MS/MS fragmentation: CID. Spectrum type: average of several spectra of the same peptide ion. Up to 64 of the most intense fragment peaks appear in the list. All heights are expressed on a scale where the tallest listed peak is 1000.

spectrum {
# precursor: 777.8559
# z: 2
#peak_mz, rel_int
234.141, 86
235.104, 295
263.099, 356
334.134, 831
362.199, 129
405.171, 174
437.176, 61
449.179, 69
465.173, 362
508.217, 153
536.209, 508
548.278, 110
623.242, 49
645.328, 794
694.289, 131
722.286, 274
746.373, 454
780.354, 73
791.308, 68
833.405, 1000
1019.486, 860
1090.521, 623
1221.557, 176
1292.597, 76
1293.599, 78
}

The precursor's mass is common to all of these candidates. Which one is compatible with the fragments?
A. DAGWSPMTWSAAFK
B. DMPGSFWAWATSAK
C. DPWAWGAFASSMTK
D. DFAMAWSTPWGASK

Chosen: D (DFAMAWSTPWGASK).

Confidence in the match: 0.99
Marked peaks: y2+ (234.141), y4+ (362.199), y5+ (548.278), y6+ (645.328), y7+ (746.373), y8+ (833.405), y9+ (1019.486), y10+ (1090.521), y11+ (1221.557), y12+ (1292.597), b2+ (263.099), b3+ (334.134), b4+ (465.173), b5+ (536.209), b6+ (722.286), b7-H2O+ (791.308), a2+ (235.104), a4+ (437.176), a5+ (508.217), a6+ (694.289), y12+ M+1 (1293.599)